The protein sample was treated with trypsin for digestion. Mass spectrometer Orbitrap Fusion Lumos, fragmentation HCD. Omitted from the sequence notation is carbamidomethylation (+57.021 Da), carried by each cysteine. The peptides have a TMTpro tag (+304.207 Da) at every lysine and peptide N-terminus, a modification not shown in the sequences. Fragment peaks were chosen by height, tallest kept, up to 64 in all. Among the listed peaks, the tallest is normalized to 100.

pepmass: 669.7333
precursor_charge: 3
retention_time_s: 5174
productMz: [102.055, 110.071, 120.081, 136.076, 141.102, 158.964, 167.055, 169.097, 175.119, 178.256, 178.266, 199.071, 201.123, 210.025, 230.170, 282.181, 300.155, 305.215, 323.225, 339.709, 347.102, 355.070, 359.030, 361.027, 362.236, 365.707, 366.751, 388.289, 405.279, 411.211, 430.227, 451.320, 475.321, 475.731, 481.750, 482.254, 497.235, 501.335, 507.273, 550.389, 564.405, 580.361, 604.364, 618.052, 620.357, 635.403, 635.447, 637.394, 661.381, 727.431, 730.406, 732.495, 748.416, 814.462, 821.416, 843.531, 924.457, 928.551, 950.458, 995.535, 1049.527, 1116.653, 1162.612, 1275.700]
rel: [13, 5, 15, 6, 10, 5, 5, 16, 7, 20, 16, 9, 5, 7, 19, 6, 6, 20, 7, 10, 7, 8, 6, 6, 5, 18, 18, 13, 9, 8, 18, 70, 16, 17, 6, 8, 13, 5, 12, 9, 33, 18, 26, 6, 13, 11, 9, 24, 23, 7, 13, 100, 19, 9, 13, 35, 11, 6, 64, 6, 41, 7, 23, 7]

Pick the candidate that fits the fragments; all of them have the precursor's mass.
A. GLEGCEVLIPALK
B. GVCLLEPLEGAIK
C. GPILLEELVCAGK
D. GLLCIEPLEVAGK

Pick A, GLEGCEVLIPALK.

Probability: 99%
Annotation: 102.055 imm. E | 141.102 int. PA-CO | 169.097 int. PA | 282.181 int. IPA | 300.155 int. LEG | 305.215 intact tag | 347.102 int. EGC | 362.236 b1 | 366.751 y4++ | 451.320 y1 | 475.321 b2 | 564.405 y2 | 604.364 b3 | 635.447 y3 | 661.381 b4 | 732.495 y4 | 821.416 b5 | 950.458 b6 | 1049.527 b7 | 1162.612 b8 | 1275.700 b9